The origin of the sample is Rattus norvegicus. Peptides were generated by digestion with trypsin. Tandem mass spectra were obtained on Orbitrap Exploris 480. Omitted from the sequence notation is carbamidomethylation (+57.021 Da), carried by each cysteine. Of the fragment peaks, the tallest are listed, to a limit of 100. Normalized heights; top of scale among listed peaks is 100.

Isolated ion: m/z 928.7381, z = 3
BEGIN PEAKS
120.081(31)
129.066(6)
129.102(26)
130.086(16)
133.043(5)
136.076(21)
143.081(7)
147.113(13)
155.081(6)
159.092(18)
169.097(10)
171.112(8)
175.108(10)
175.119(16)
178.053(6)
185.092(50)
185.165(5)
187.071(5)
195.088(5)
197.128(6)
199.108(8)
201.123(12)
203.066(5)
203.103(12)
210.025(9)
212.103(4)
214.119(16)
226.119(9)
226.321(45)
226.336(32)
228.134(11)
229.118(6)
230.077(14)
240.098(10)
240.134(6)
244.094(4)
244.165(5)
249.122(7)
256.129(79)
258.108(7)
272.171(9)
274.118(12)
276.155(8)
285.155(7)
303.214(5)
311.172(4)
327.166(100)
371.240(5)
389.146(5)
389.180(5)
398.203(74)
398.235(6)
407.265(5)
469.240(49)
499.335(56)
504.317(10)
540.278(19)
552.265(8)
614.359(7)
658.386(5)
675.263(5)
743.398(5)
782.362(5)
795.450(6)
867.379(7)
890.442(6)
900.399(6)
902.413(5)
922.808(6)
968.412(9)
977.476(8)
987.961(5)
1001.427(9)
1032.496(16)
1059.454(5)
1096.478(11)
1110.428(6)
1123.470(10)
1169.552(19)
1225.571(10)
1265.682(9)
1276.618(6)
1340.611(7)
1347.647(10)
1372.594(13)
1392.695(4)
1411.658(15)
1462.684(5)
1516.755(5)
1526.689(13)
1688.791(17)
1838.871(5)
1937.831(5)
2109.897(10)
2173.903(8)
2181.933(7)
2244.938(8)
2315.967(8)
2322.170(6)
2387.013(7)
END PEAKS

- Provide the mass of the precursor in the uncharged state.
  The neutral mass is 2783.192 Da, from (m/z − 1.00728) × 3.

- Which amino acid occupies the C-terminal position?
  Residue: lysine (K).

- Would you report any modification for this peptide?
  Yes, this peptide carries acetylation on the N-terminus and oxidation on M21.

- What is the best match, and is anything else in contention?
  #1 [+42.0106]-AAAAAAAAGDSDSWDADTFSM[+15.9949]EDPVRK, probability 0.99

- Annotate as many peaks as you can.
  120.081 is immonium F | 129.066 is internal AG | 129.102 is y1-H2O | 130.086 is y1-NH3 | 143.081 is internal AA | 147.113 is y1 | 159.092 is immonium W | 185.092 is b2 | 187.071 is internal DA | 197.128 is internal PV | 203.066 is internal DS | 214.119 is internal AAA | 228.134 is a3 | 244.094 is internal AGD | 249.122 is internal TF | 256.129 is b3 | 274.118 is internal SW | 285.155 is internal AAAA | 303.214 is y2 | 327.166 is b4 | 389.146 is internal DSW | 398.203 is b5 | 469.240 is b6 | 499.335 is y4 | 540.278 is b7 | 614.359 is y5 | 743.398 is y6 | 867.379 is y25^3+ | 890.442 is y7 | 900.399 is y15^2+ | 977.476 is y8 | 1001.427 is y17^2+ | 1276.618 is y11-CH4SO | 1340.611 is y11 | 1347.647 is y12-CH4SO | 1411.658 is y12 | 1462.684 is y13-CH4SO | 1526.689 is y13 | 2109.897 is y19-CH4SO | 2173.903 is y19 | 2244.938 is y20 | 2315.967 is y21 | 2387.013 is y22